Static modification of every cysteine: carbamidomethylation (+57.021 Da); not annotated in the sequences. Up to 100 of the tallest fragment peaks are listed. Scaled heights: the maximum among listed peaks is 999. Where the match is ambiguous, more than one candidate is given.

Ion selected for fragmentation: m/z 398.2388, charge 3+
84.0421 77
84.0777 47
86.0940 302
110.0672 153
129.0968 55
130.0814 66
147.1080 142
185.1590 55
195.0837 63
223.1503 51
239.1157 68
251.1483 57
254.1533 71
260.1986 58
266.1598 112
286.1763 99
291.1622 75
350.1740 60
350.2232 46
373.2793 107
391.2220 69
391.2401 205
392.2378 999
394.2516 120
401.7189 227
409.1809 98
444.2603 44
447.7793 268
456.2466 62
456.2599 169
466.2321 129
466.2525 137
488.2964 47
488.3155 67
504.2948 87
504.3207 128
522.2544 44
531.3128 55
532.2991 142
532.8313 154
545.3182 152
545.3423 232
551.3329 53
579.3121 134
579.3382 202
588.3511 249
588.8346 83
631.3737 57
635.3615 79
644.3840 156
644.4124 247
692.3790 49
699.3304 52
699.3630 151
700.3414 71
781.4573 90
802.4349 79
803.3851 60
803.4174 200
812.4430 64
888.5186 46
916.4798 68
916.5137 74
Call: QGLLHVGDIIK (99%)
Modifications: none
Molecular formula: C54H93N15O15
Calculated mass: 1191.6976 Da
Share of listed intensity explained: 52%
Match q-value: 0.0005
Identified fragments:
392.2378: p-H2O+++
86.0940: imm(L/I)
447.7793: y8++
644.4124: y6+
545.3423: y5+
401.7189: b8-H2O++
391.2401: y7++
803.4174: b8-NH3+
532.8313: y10++
532.2991: b5-NH3+
504.3207: y9++
394.2516: b4-H2O+
266.1598: b5-H2O++
373.2793: y3+
781.4573: y7+
802.4349: b8-H2O+
916.4798: b9-NH3+
488.3155: y4+
260.1986: y2+
631.3737: b6-NH3+
531.3128: b5-H2O+
350.2232: internal-LHV

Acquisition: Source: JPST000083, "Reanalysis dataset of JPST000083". Species: Homo sapiens. Recorded for this sample: strain: 414C2 induced pluripotent stem cell line; material: cells. The protease here was trypsin. Analysis was carried out on TripleTOF 5600.